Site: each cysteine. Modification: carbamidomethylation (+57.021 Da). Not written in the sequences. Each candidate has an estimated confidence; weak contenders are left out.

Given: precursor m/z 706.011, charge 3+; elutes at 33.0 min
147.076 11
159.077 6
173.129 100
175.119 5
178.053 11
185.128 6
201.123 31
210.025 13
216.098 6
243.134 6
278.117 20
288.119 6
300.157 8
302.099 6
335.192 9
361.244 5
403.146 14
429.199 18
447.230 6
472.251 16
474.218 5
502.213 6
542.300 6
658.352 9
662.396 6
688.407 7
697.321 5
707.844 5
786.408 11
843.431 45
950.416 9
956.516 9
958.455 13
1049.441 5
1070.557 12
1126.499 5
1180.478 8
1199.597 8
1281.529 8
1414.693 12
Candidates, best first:
1. TVTGEDVSQENLGGASVHSTK (99%)
Cleavages seen: 10 of 20 | Observed mass: 2115.011 Da | Order not fixed by the main ion series: T1-V2, T3-V7, S8-Q9, G14-A15, S16-V17, S19-K21
Peak labels:
int(TG) 159.077
a2 173.129
b2 201.123
int(SQ) 216.098
int(TGE) 288.119
int(GED) 302.099
y3 335.192
int(TGED) 403.146
y4 472.251
y6 658.352
y14++ 707.844
y8 786.408
y9 843.431
y10 956.516
y19++ 958.455
y11 1070.557
y12 1199.597
y14 1414.693

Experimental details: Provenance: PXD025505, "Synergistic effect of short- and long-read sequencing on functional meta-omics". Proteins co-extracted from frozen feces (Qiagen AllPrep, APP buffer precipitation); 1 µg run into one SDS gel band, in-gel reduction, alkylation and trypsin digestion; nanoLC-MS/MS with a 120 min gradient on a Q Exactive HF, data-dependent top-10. Sample conditions: organism: human gut metagenome; material: feces; clinical group: healthy; extract: protein fraction from sequential DNA/RNA/protein extraction, in-gel tryptic digest. Digestion enzyme: trypsin. The instrument was Q Exactive HF.